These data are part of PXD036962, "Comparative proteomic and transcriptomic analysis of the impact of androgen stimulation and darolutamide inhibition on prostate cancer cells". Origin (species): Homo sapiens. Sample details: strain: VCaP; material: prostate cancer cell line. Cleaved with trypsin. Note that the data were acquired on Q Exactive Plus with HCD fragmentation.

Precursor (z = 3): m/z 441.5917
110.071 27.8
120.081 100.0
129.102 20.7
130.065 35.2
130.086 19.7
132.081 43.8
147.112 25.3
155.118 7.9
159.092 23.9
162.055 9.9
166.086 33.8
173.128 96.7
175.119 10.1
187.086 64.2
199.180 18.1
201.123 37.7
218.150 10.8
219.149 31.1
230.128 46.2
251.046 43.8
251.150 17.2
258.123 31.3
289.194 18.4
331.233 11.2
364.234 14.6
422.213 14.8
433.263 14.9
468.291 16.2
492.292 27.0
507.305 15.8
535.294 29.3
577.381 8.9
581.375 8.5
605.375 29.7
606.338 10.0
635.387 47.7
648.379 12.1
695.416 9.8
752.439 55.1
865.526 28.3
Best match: AWSLIGNLHLAK
Probability correct: 0.99
Lower-ranked matches: none in contention
Modifications: none | Molecular formula: C62H99N17O15 | Intensity explained: 37% | Cleavages seen: 9 of 11 | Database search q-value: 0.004 | Protein's organism: Homo sapiens | Neutral mass: 1321.753 Da | Cleavage: one end was not made by the enzyme
Fragment matches: 752.439: y7 | 230.128: a2 | 201.123: y2-NH3 | 258.123: b2 | 865.526: y8 | 110.071: Imm-H | 147.112: y1 | 159.092: Imm-W | 129.102: y1-H2O | 130.086: y1-NH3 | 468.291: y4 | 433.263: y8++ | 422.213: internal GNLH | 364.234: internal LHL | 331.233: y3 | 218.150: y2 | 695.416: y6 | 581.375: y5